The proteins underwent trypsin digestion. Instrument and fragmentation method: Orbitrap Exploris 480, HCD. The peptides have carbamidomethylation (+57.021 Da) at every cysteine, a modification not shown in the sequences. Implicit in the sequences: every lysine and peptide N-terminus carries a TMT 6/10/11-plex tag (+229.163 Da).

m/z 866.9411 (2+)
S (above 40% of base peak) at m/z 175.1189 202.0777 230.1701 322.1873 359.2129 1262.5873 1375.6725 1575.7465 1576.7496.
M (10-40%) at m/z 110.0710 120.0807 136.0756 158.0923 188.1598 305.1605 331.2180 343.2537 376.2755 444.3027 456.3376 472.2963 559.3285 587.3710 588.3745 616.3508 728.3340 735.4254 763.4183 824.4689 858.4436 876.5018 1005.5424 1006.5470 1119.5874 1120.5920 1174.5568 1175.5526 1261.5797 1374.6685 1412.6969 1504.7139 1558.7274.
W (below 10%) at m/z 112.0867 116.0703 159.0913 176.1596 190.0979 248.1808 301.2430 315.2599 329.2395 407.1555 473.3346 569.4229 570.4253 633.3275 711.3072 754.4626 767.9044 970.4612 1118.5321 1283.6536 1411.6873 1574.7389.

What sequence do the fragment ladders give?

Taking the precursor at m/z 866.9411 with its charge of 2+, we get a neutral mass of 1731.868 Da.

y series, read from the C-terminus, starting from water plus a proton (19.018):
y1 175.1189: +156.1011 = R
y2 322.1873: +147.0684 = F
y? 728.3340: +406.1467 = a stretch of undetermined residues
y? 970.4612: +242.1272 = maybe E + L/I; order not shown
y? 1174.5568: +204.0956 = maybe F + G; order not shown
y? 1261.5797: +87.0229 = S
y? 1374.6685: +113.0888 = L/I
The whole peptide (MH+) lies 358.21 above the last y ion, matching E with the terminal +229.16

Take a proton (1.007) as the start and read the b series from the N-terminus:
b1 359.2129: +358.2056 = E with the terminal +229.16
b2 472.2963: +113.0834 = L/I
b3 559.3285: +87.0322 = S
b4 616.3508: +57.0223 = G
b5 763.4183: +147.0675 = F
b6 876.5018: +113.0835 = L/I
b7 1005.5424: +129.0406 = E
b8 1119.5874: +114.0450 = N
b10 1411.6873: +292.0999 = maybe E + Y; order not shown
End of the b ladder to MH+ - H2O: 303.18 = maybe F + R; order not shown

What the steps support is ELSGFLEN[292.0999 Da]FR; they leave the rest open. L = Leu or Ile.

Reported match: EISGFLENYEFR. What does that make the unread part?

YE weighs 292.106, for the gap of 292.0999.
Calculated mass 1731.867 Da; observed 1731.868 Da.

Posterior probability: 99%
Fragment matches:
mz,ion
112.0867,imm R-17
120.0807,imm F
136.0756,imm Y
158.0923,y(1)-17
175.1189,y(1)
230.1701,cleaved tag
305.1605,y(2)-17
322.1873,y(2)
331.2180,a(1)
359.2129,b(1)
407.1555,internal ENY
444.3027,a(2)
472.2963,b(2)
559.3285,b(3)
616.3508,b(4)
711.3072,y(5)-17
728.3340,y(5)
735.4254,a(5)
763.4183,b(5)
876.5018,b(6)
970.4612,y(7)
1005.5424,b(7)
1006.5470,b(7) iso1
1119.5874,b(8)
1120.5920,b(8) iso1
1174.5568,y(9)
1261.5797,y(10)
1374.6685,y(11)
1411.6873,b(10)